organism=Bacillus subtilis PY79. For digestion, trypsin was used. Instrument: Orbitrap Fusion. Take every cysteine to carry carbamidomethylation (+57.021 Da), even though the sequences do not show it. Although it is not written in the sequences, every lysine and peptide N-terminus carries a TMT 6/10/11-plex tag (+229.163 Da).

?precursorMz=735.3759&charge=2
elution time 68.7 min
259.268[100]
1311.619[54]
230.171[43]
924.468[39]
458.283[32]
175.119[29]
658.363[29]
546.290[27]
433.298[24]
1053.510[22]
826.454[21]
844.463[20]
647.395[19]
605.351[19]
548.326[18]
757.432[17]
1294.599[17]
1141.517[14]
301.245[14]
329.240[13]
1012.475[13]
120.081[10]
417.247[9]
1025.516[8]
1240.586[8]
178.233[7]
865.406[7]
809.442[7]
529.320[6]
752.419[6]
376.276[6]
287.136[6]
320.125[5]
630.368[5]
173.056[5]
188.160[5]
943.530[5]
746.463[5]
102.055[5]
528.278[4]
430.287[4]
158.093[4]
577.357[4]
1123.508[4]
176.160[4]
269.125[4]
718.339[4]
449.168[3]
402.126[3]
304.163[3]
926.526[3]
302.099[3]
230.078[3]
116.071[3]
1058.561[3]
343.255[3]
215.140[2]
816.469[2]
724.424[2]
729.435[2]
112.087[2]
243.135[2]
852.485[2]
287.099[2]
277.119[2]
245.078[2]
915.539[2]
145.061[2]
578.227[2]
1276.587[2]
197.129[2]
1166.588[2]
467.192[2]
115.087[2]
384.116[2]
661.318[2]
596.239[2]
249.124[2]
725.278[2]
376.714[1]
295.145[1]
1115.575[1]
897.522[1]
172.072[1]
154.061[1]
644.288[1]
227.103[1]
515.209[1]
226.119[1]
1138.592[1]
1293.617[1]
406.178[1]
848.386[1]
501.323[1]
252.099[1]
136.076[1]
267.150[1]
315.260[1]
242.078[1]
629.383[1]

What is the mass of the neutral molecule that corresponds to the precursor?
With 1.00728 as the proton mass, (m/z − 1.00728) × 2 = 1468.737 Da.

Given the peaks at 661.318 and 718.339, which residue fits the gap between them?
The gap amounts to 57.021; the matching residue is glycine (G) at residue mass 57.021.

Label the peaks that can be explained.
175.119	y(1) +R
304.163	y(2) +E
417.247	y(3) +I
546.290	y(4) +E
661.318	y(5) +D
718.339	y(6) +G
865.406	y(7) +F
1012.475	y(8) +F
1141.517	y(9) +E
329.240	b(1) +V
458.283	b(2) +E
605.351	b(3) +F
752.419	b(4) +F
809.442	b(5) +G
924.468	b(6) +D
1053.510	b(7) +E
1166.588	b(8) +I
158.093	y(1)-NH3
287.136	y(2)-NH3
528.278	y(4)-H2O
644.288	y(5)-NH3
848.386	y(7)-NH3
1123.508	y(9)-H2O
301.245	a(1)
430.287	a(2)
577.357	a(3)
724.424	a(4)
1025.516	a(7)
302.099	int GDE
320.125	int FGD
449.168	int FGDE
467.192	int FFGD
102.055	E immonium
112.087	R-NH3 immonium
120.081	F immonium
230.171	tag ion

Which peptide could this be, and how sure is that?
#1 VEFFGDEIER: 0.99

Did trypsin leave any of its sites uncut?
There are none.

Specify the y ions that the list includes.
y1, y2, y3, y4, y5, y6, y7, y8 and y9.